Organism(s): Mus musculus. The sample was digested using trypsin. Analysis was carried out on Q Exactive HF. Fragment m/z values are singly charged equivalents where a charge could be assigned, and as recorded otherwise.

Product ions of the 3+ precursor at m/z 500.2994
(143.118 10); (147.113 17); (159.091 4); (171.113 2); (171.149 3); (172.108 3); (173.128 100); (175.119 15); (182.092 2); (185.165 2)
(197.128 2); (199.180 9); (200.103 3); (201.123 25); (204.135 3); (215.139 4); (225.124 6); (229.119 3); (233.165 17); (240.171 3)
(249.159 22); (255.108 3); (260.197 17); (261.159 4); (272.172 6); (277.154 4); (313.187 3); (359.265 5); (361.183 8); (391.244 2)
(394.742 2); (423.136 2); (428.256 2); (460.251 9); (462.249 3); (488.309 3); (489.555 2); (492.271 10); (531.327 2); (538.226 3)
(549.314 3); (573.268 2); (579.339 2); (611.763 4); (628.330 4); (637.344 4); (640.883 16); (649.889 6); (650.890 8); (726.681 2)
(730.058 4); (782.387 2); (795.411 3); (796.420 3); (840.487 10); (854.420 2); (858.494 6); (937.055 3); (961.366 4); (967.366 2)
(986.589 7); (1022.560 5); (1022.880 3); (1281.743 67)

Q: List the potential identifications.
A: TVQALKQEIEVLK
Certainty: 99%

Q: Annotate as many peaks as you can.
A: 147.113 -> y1, 260.197 -> y2, 359.265 -> y3, 488.309 -> y4, 858.494 -> y7, 986.589 -> y8, 649.889 -> y11²⁺, 201.123 -> b2, 840.487 -> y7-H2O, 1281.743 -> y11-NH3, 640.883 -> y11-H2O²⁺, 173.128 -> a2, 172.108 -> internal-QA-CO, 200.103 -> internal-QA, 229.119 -> internal-EV, 313.187 -> internal-QAL

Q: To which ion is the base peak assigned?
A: The peak at m/z 173.128 comes from a2, that is, the first 2 residues (TV), charge 1+, minus CO.

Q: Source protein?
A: Kinectin (Ktn1, Q61595), residues 833 to 845.